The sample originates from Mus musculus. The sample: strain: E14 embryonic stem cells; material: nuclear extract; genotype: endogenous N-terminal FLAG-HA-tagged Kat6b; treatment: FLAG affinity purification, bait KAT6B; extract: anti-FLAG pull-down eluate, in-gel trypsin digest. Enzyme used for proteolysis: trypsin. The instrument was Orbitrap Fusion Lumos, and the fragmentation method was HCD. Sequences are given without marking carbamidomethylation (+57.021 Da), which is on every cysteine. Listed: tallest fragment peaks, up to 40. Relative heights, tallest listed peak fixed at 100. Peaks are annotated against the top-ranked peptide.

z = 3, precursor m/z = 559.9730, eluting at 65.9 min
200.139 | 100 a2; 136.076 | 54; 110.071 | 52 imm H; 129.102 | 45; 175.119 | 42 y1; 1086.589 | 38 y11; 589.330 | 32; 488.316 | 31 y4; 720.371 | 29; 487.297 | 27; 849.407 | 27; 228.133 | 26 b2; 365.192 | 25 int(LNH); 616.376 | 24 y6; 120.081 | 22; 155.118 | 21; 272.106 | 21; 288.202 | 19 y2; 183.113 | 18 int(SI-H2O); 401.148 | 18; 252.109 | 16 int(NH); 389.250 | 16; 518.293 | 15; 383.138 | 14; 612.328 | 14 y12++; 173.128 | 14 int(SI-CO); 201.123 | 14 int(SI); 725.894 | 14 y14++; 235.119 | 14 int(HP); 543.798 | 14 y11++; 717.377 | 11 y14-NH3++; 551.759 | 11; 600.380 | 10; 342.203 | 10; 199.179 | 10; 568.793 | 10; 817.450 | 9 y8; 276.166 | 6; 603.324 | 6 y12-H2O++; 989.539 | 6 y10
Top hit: NLLNHPTANSGASILR, 0.99
Mods: none | Formula: C71H120N24O23 | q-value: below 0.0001 | Source protein: Folylpolyglutamate synthase, mitochondrial (Fpgs, P48760) | Position in protein: 543-558 | Species: Mus musculus | Measured neutral mass: 1676.897 Da